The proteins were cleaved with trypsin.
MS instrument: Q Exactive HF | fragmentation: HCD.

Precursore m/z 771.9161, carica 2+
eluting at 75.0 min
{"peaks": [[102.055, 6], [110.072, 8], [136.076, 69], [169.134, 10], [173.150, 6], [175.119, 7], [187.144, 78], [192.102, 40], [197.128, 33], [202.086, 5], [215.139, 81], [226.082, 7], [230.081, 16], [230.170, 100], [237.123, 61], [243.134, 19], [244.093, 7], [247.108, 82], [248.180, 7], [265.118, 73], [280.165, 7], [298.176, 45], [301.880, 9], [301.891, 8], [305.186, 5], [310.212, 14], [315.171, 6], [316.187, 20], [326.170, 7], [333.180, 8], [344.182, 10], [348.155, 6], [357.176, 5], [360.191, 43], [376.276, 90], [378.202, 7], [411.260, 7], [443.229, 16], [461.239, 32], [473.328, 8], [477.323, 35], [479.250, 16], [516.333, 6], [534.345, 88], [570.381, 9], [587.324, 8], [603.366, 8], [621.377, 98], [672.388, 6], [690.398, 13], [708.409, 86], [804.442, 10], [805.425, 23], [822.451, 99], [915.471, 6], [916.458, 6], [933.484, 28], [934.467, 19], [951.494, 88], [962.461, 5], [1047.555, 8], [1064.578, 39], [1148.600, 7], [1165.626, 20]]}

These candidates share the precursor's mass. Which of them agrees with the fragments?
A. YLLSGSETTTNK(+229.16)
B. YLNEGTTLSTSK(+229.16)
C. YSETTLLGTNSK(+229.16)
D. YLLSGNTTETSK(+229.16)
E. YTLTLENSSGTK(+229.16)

Option E, YTLTLENSSGTK(+229.16). The b and y ions that match come to 1 for A, 1 for B, 1 for C, 1 for D and 12 for E.

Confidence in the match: very high
Explained peaks: 102.06: imm. E; 136.08: imm. Y; 187.14: int TL-CO; 197.13: int TL-H2O; 215.14: int TL; 226.08: int EN-H2O; 230.17: tag ion; 237.12: a2; 243.13: int LE; 244.09: int EN; 247.11: b2-H2O; 265.12: b2; 298.18: int TLT-H2O; 316.19: int TLT; 326.17: int TLE-H2O; 344.18: int TLE; 357.18: int LEN; 360.19: b3-H2O; 376.28: y1; 378.20: b3; 461.24: b4-H2O; 477.32: y2; 479.25: b4; 516.33: y3-H2O; 534.35: y3; 603.37: y4-H2O; 621.38: y4; 690.40: y5-H2O; 708.41: y5; 804.44: y6-H2O; 805.43: y6-NH3; 822.45: y6; 933.48: y7-H2O; 934.47: y7-NH3; 951.49: y7; 1047.56: y8-NH3; 1064.58: y8; 1148.60: y9-NH3; 1165.63: y9